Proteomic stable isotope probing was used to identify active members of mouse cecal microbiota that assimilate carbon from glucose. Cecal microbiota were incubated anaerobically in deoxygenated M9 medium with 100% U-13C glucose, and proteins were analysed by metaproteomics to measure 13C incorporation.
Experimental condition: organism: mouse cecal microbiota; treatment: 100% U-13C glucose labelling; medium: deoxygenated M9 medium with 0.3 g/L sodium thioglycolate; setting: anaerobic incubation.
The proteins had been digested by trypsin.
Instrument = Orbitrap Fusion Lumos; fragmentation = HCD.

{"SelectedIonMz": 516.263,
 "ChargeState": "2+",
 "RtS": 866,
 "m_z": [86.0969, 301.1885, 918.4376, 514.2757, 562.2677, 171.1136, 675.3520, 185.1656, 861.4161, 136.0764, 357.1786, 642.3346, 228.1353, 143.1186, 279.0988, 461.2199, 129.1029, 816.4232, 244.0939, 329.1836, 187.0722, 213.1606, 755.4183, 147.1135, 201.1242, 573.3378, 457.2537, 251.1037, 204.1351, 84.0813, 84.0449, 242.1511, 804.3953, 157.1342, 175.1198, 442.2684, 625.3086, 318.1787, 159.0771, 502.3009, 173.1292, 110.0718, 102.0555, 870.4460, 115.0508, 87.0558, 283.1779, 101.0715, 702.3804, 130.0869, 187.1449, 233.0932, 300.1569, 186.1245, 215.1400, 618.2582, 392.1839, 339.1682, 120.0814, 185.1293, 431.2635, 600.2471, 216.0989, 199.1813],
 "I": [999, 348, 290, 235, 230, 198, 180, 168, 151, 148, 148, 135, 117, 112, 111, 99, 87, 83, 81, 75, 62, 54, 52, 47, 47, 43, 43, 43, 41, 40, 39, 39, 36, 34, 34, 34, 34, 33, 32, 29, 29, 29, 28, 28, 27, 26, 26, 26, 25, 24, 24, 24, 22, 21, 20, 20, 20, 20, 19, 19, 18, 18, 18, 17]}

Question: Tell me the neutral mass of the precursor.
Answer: Result 1030.511 Da; calc: (m/z − 1.00728) × 2.

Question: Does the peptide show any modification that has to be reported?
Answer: Yes. The peptide carries the following: carbamidomethylation on C7.

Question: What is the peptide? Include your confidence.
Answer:
  LGGEITC[Carbamidomethyl]PGK [99%]

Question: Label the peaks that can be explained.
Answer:
ion	m/z
y1	147.1135
y2	204.1351
y3	301.1885
y4	461.2199
y5	562.2677
y6	675.3520
y7	804.3953
y8	861.4161
y9	918.4376
b2	171.1136
b3	228.1353
b4	357.1786
y1-H2O	129.1029
y1-NH3	130.0869
y2-H2O	186.1245
y3-H2O	283.1779
b4-H2O	339.1682
a2	143.1186
a4	329.1836
internal-GG-CO	87.0558
internal-GG	115.0508
internal-GE-CO	159.0771
internal-GE	187.0722
internal-IT-CO	187.1449
internal-IT	215.1400
internal-GGE	244.0939
internal-GEI	300.1569
Imm-E-H2O	84.0449
Imm-K-NH3	84.0813
Imm-L/I	86.0969
Imm-E	102.0555
Likely also present: YDIQGPNAR, charge 2, m/z 517.26; its peaks: y1 175.1198, b2 279.0988, b3 392.1839, y4 457.2537, y5 514.2757, y6 642.3346, y7 755.4183, y8 870.4460